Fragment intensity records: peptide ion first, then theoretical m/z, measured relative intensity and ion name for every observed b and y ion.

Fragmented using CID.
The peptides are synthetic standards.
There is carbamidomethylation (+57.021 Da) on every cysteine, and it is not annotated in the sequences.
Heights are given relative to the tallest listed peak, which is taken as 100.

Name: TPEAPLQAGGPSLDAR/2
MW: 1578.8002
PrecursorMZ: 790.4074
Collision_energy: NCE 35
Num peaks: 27
246.156 13 y2
328.150 9 b3
361.183 6 y3
399.187 19 b4
474.267 2 y4
486.249 1 y10^2
591.317 21 y12^2
609.324 6 b6
626.836 12 y13^2
658.352 15 y6
691.357 2 y14^2
715.373 17 y7
737.383 11 b7
739.884 8 y15^2
772.395 53 y8
808.420 10 b8
843.432 45 y9
865.441 4 b9
922.463 4 b10
971.490 19 y10
1084.575 6 y11
1181.627 100 y12
1219.632 4 b13
1252.664 13 y13
1334.659 17 b14
1381.707 4 y14
1405.696 2 b15

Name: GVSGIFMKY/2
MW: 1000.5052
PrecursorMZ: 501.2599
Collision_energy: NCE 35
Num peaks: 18
157.097 13 b2
182.081 52 y1
244.129 9 b3
301.151 5 b4
310.176 36 y2
351.188 2 y5^2
410.723 32 b8^2
414.235 60 b5
423.215 47 y7^2
441.217 24 y3
472.749 3 y8^2
561.303 17 b6
588.285 95 y4
692.344 38 b7
701.369 12 y5
758.391 23 y6
820.439 86 b8
845.423 100 y7

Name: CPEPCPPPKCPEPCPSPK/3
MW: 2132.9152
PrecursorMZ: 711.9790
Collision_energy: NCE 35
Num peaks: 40
244.166 4 y2
258.091 9 b2
331.198 3 y3
343.171 4 y6^2
387.133 36 b3
407.692 3 y7^2
428.250 7 y4
456.218 12 y8^2
484.186 8 b4
532.239 8 b9^2
536.234 22 y9^2
588.281 8 y5
600.281 4 y10^2
612.254 29 b10^2
644.217 16 b5
648.807 32 y11^2
660.780 8 b11^2
685.334 57 y6
697.334 21 y12^2
725.302 4 b12^2
741.269 5 b6
745.860 82 y13^2
814.376 5 y7
825.875 9 y14^2
838.322 4 b7
853.843 7 b14^2
874.402 100 y15^2
902.370 1 b15^2
911.429 55 y8
935.375 4 b8
938.923 22 y16^2
945.886 5 b16^2
987.450 9 y17^2
994.412 3 b17^2
1063.470 13 b9
1071.460 11 y9
1199.555 3 y10
1223.501 1 b10
1296.608 3 y11
1449.596 1 b12

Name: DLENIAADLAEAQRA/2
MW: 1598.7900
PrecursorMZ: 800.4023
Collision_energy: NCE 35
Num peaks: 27
246.156 8 y2
358.161 2 b3
374.215 10 y3
445.252 25 y4
472.204 6 b4
472.743 1 y9^2
574.294 43 y5
585.288 25 b5
621.826 2 y12^2
645.331 27 y6
656.325 13 b6
686.347 5 y13^2
727.362 13 b7
742.889 4 y14^2
755.878 100 b14^2
758.416 10 y7
842.389 6 b8
873.442 27 y8
944.480 28 y9
955.473 19 b9
1015.517 59 y10
1026.510 32 b10
1128.601 5 y11
1155.553 24 b11
1226.590 13 b12
1242.644 5 y12
1354.649 17 b13

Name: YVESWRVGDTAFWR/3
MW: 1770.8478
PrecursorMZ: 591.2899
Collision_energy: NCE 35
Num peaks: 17
263.139 18 b2
392.182 4 b3
411.201 3 b6^2
460.735 1 b7^2
479.214 1 b4
508.267 6 y3
546.759 3 b9^2
554.288 3 y9^2
579.304 4 y4
632.801 4 b11^2
647.328 12 y10^2
680.352 4 y5
690.844 18 y11^2
755.365 100 y12^2
795.378 1 y6
804.900 9 y13^2
852.400 3 y7

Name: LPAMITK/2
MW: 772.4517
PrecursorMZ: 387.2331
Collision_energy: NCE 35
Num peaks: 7
211.144 6 b2
282.181 1 b3
330.691 100 y6^2
492.285 2 y4
563.322 25 y5
627.353 1 b6
660.375 30 y6